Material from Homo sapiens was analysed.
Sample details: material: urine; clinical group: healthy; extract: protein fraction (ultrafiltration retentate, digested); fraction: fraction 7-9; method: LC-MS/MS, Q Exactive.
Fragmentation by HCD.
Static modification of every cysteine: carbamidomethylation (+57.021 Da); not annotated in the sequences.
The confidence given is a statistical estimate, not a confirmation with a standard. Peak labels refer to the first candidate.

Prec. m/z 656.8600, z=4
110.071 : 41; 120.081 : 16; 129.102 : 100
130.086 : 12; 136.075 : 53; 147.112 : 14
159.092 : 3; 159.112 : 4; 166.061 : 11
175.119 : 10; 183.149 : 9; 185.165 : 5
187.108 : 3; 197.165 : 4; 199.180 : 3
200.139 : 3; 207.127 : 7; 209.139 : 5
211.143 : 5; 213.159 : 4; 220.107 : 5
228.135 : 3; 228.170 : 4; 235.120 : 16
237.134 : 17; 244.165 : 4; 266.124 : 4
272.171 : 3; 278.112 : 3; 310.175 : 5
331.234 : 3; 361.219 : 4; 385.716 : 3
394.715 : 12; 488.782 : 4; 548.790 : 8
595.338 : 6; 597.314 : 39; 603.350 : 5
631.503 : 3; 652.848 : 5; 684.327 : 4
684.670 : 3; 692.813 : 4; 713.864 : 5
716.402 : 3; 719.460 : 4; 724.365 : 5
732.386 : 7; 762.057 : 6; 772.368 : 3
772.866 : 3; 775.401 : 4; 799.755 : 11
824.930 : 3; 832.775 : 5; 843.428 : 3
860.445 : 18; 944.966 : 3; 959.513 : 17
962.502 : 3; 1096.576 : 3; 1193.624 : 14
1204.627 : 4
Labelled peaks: {"H immonium": 110.07, "y_10²⁺": 597.31, "y_7": 860.45, "y_8": 959.51, "y_10": 1193.62, "y_21³⁺": 799.76, "y_1": 175.12, "y_9²⁺": 548.79, "y_6": 732.39, "y_20³⁺": 762.06, "b_11²⁺": 595.34, "b_2-NH3": 211.14, "y_19³⁺": 724.37, "y_5": 603.35, "y_22³⁺": 832.78, "b_2": 228.17, "b_7": 719.46, "b_9²⁺": 488.78, "y_13²⁺": 775.40, "internal GAH": 266.12, "y_3": 361.22, "y_14²⁺": 824.93, "b_13²⁺": 716.40, "y_16-NH3²⁺": 944.97, "y_9": 1096.58}
Rank 1: KVILGAHQEVNLEPHVQEIEVSR (firm, 99%)
Elemental formula: C115H190N34O36; Calculated monoisotopic mass: 2623.4082 Da; Precursor error: +1.0 ppm; Intensity explained: 39%; From protein: Plasminogen (PLG, P00747); Position in protein: 634-656; Residues whose order the peaks leave open: G5-H7, Q8-E9, L12-E13, I19-E20, V21-S22